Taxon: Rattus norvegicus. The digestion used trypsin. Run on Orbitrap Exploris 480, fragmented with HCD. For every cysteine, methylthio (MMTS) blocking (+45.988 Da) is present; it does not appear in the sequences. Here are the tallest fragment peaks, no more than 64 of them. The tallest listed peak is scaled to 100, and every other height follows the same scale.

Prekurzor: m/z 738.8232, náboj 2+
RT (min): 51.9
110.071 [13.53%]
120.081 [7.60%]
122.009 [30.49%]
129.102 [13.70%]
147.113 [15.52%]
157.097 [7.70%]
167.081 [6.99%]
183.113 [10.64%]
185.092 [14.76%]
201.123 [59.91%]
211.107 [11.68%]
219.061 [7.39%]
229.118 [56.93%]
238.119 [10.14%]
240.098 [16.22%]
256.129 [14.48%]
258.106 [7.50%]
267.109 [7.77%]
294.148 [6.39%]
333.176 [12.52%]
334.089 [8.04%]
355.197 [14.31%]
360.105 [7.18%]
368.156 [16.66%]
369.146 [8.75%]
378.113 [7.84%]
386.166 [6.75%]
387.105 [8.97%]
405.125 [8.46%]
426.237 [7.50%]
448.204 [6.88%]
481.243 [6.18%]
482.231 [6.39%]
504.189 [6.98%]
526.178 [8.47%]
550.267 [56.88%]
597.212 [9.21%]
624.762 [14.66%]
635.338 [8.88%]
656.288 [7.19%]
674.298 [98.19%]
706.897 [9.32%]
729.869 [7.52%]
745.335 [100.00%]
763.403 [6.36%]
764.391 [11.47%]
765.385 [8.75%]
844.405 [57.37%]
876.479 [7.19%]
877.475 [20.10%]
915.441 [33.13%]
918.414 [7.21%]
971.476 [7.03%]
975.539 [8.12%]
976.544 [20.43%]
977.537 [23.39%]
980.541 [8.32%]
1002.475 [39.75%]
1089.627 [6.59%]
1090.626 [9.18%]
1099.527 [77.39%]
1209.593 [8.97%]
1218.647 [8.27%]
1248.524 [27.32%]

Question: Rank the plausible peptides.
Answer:
* EVCPSAVAPEDGEK [secure]

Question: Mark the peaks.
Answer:
- y1+, 147.113
- y3+, 333.176
- y4+, 448.204
- y6+, 674.298
- y7+, 745.335
- y8+, 844.405
- y9+, 915.441
- y10+, 1002.475
- y11+, 1099.527
- y11++, 550.267
- y12+, 1248.524
- y12++, 624.762
- b2+, 229.118
- b3+, 378.113
- y1-H2O+, 129.102
- y6-H2O+, 656.288
- b2-H2O+, 211.107
- b3-H2O+, 360.105
- a2+, 201.123
- int PS-CO, 157.097
- int PS-H2O, 167.081
- int PS, 185.092
- int PSA-H2O, 238.119
- int PSA, 256.129
- int CPS, 334.089
- int PSAV, 355.197
- int CPSA, 405.125
- int PSAVA, 426.237

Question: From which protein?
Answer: Autophagy protein 5 (Atg5, Q3MQ06), residues 221 to 234.

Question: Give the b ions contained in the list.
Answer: b2 and b3.

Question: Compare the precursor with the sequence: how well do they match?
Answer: The m/z should be 738.8209 in theory, so the error is +3.1 ppm.